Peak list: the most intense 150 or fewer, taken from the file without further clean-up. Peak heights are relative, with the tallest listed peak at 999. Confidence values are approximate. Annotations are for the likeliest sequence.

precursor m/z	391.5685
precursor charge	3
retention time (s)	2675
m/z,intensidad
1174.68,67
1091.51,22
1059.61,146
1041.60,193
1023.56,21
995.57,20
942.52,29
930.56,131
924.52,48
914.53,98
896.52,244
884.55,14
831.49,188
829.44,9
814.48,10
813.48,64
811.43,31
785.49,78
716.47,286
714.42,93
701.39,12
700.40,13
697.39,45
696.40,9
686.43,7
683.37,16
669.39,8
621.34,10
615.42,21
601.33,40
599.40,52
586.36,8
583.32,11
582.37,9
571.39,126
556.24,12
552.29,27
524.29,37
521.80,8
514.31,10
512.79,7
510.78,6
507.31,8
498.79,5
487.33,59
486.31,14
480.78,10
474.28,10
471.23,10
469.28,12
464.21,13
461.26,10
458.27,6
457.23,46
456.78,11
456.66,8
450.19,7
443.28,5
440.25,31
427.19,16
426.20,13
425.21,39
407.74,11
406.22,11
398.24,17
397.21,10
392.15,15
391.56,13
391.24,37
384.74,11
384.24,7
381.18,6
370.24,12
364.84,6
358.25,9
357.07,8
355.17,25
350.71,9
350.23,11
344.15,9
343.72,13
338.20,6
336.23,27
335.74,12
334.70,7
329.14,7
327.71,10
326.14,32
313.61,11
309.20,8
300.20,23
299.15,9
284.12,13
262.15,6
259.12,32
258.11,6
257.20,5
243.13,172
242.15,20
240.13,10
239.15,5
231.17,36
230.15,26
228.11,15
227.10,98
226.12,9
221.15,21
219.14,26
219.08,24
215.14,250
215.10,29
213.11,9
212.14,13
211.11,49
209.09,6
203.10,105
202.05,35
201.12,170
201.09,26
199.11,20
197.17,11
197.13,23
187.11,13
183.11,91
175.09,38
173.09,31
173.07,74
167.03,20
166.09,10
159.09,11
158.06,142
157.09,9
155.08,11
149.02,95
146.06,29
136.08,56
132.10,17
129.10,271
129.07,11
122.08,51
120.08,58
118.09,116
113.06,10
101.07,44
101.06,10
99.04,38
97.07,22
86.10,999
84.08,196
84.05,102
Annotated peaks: 118.09 is y(1) | 231.17 is y(2) | 487.33 is y(4) | 615.42 is y(5) | 716.47 is y(6) | 831.49 is y(7) | 930.56 is y(8) | 1059.61 is y(9) | 243.13 is b(2) | 457.23 is b(4) | 407.74 is b(7)++ | 942.52 is b(8) | 350.23 is y(6)-NH3++ | 813.48 is y(7)-H2O | 456.78 is y(8)-H2O++ | 1041.60 is y(9)-H2O | 924.52 is b(8)-H2O | 215.14 is a(2) | 914.53 is a(8) | 187.11 is internal VD-CO | 212.14 is internal TK-H2O | 215.10 is internal VD | 230.15 is internal TK | 242.15 is internal QI | 257.20 is internal KK | 326.14 is internal EVD-H2O | 344.15 is internal EVD | 358.25 is internal TKK | 370.24 is internal KQI | 486.31 is internal TKKQ | 84.05 is immonium E-H2O | 84.08 is immonium K-NH3 | 86.10 is immonium L/I | 101.07 is immonium Q | 814.48 is y(7)-H2O isotope
Peptide: LEVDTKKQIV, 99%
Modified residues: none; Monoisotopic mass: 1171.6812 Da; Precursor error: +2.1 ppm; Explained intensity: 50%; Backbone bonds with an ion: 9 of 9; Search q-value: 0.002; Source protein: Delta(24)-sterol reductase (DHCR24, Q15392); Protein positions: 122-131; Organism: Homo sapiens; Observed mass: 1171.684 Da; Residues whose order the peaks leave open: none

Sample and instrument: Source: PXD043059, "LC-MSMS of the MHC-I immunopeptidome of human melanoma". The specimen is from Homo sapiens. The sample: extract: MHC class I immunoprecipitated peptides. No protease digestion was performed before the peptides were measured. Which instrument? orbitrap.